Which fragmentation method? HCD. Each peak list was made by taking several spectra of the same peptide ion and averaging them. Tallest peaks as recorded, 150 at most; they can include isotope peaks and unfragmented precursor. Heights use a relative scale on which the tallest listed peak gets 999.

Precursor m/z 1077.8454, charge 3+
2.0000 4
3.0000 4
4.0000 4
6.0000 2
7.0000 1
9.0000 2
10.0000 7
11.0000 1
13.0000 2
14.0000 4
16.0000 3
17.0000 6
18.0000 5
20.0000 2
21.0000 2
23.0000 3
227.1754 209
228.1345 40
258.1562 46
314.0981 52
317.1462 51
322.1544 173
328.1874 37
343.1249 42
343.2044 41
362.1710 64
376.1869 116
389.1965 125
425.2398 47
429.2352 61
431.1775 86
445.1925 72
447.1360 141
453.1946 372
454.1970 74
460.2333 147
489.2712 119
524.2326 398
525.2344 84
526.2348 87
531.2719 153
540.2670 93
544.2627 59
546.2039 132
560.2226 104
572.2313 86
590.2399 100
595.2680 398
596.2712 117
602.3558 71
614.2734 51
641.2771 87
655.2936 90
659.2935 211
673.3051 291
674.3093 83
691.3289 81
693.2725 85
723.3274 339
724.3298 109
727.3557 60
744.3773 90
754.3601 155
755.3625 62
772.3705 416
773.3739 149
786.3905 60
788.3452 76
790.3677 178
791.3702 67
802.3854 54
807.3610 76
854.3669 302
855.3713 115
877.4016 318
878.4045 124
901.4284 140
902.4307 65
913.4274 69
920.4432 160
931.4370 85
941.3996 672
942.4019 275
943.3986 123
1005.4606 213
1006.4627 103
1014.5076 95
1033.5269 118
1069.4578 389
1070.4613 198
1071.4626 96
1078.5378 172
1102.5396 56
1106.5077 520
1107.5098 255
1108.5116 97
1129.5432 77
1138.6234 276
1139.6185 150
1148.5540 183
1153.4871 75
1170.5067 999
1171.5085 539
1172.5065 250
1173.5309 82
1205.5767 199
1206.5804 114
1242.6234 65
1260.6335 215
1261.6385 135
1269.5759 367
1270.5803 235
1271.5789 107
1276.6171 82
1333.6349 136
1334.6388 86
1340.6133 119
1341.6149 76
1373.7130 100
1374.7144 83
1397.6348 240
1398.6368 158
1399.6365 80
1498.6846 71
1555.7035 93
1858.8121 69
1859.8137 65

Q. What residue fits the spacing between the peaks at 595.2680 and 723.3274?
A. Spacing 128.0594 -> glutamine (Q), residue mass 128.0586.

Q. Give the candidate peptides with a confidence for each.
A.
1) LLDSEDVFIDLLTDSGTGAVTQSMQAAMM[+15.9949]R (0.95)
2) LLDSEDVFIDLLTDSGTGAVTQSMQAAM[+15.9949]MR (0.05)
The site of the modification is ambiguous.

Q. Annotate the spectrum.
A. [(322.1544, "y2"), (453.1946, "y3"), (524.2326, "y4"), (595.2680, "y5"), (723.3274, "y6"), (362.1710, "y6^2"), (854.3669, "y7"), (941.3996, "y8"), (1069.4578, "y9"), (1170.5067, "y10"), (1269.5759, "y11"), (1340.6133, "y12"), (1397.6348, "y13"), (1498.6846, "y14"), (1555.7035, "y15"), (1858.8121, "y18"), (227.1754, "b2"), (429.2352, "b4"), (673.3051, "b6"), (772.3705, "b7"), (1260.6335, "b11"), (1373.7130, "b12"), (258.1562, "y2-64"), (389.1965, "y3-64"), (460.2333, "y4-64"), (531.2719, "y5-64"), (790.3677, "y7-64"), (877.4016, "y8-64"), (1005.4606, "y9-64"), (1106.5077, "y10-64"), (1153.4871, "y10-17"), (1205.5767, "y11-64"), (1276.6171, "y12-64"), (1333.6349, "y13-64"), (540.2670, "b5-18"), (655.2936, "b6-18"), (754.3601, "b7-18"), (901.4284, "b8-18"), (1014.5076, "b9-18"), (1129.5432, "b10-18"), (1242.6234, "b11-18"), (744.3773, "a7"), (228.1345, "int. GAV"), (317.1462, "int. TQS"), (376.1869, "int. FID"), (431.1775, "int. SEDV"), (445.1925, "int. LDSE"), (447.1360, "int. DSED"), (489.2712, "int. FIDL"), (454.1970, "y3 13C"), (525.2344, "y4 13C"), (596.2712, "y5 13C"), (674.3093, "b6 13C"), (724.3298, "y6 13C"), (755.3625, "b7-18 13C"), (773.3739, "b7 13C"), (791.3702, "y7-64 13C"), (855.3713, "y7 13C"), (878.4045, "y8-64 13C"), (902.4307, "b8-18 13C"), (942.4019, "y8 13C"), (943.3986, "y8 13C2"), (1006.4627, "y9-64 13C"), (1070.4613, "y9 13C"), (1071.4626, "y9 13C2"), (1107.5098, "y10-64 13C"), (1108.5116, "y10-64 13C2"), (1171.5085, "y10 13C"), (1172.5065, "y10 13C2"), (1206.5804, "y11-64 13C"), (1261.6385, "b11 13C"), (1270.5803, "y11 13C"), (1271.5789, "y11 13C2"), (1334.6388, "y13-64 13C"), (1341.6149, "y12 13C"), (1374.7144, "b12 13C"), (1398.6368, "y13 13C"), (1399.6365, "y13 13C2"), (1859.8137, "y18 13C")]

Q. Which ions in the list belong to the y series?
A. y2, y3, y4, y5, y6, y7, y8, y9, y10, y11, y12, y13, y14, y15 and y18.